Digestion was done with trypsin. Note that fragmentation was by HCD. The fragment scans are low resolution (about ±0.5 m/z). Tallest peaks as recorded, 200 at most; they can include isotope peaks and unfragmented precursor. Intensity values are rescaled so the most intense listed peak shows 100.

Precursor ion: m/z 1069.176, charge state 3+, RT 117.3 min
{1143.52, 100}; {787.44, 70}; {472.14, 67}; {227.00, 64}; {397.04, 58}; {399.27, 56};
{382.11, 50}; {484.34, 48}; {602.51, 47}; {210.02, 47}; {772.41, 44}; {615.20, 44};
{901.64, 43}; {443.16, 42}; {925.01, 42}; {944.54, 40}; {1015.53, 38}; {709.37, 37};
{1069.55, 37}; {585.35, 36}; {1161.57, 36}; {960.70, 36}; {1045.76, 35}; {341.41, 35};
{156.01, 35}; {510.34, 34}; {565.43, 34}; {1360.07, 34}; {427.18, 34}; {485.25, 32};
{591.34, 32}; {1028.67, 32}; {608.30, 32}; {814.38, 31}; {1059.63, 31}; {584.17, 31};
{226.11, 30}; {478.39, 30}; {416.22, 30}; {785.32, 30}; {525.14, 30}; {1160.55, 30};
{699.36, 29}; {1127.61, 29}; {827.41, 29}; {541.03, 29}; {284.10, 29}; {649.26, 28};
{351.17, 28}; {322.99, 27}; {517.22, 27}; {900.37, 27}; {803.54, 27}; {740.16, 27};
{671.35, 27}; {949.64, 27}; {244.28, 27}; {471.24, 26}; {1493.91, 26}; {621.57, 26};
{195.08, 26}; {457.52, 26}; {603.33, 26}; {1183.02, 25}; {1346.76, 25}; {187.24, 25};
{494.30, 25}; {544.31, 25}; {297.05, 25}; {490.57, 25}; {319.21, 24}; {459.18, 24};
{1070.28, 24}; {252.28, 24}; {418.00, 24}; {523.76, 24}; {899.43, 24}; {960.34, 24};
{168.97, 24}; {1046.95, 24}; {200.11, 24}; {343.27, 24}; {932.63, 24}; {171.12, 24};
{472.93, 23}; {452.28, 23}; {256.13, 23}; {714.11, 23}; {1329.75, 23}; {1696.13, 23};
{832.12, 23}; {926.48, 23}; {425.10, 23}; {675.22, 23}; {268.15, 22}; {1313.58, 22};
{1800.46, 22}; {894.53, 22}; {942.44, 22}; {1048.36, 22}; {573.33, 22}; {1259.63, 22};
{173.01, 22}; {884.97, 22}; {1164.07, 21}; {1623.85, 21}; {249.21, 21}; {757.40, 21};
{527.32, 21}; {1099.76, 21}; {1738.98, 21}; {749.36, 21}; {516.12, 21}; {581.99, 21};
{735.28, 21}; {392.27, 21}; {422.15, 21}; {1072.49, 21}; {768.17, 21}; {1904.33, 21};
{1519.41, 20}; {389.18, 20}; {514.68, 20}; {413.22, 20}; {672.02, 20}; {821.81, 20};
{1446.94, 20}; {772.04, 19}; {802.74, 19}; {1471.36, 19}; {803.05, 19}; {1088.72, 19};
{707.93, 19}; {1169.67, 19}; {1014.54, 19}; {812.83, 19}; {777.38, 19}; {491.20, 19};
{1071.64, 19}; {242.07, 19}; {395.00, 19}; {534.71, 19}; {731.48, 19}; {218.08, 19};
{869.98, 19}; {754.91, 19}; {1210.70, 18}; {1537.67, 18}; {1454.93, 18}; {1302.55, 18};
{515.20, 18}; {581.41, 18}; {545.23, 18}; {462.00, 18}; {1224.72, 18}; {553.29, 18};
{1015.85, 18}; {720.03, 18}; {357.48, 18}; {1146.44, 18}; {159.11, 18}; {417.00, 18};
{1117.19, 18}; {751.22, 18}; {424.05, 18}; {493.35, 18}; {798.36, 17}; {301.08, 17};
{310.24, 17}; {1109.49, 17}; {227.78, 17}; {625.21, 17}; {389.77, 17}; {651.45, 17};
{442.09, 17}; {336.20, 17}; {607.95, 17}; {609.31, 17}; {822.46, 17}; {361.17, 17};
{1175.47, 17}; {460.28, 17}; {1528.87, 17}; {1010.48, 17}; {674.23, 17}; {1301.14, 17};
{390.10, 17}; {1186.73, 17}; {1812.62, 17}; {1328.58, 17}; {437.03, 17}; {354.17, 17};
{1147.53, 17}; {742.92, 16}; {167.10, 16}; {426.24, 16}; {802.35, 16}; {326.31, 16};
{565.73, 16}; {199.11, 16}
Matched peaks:
b14++ 787.44
b2 227.00
b4 397.04
b19++ 1059.63
b7 785.32
b10 1127.61
b3 284.10
b8 900.37
b5 544.31
a3 256.13
y8 894.53
b9 1014.54
a2 or b4++ 199.11
Best hit: PEGLFLQDNIVAEFSVDENGHMC[Carbamidomethyl]ATAKGR 85%
Formula: C137H213N39O46S2
Calculated mass: 3204.4968 Da
Matched intensity: 9%
Precursor neutral mass: 3204.506 Da
Cleavage: one end was not made by the enzyme
Order not shown by the fragments: P1-E2, L6-Q7, V11-F14, S15-N19, G20-H21, M22-R29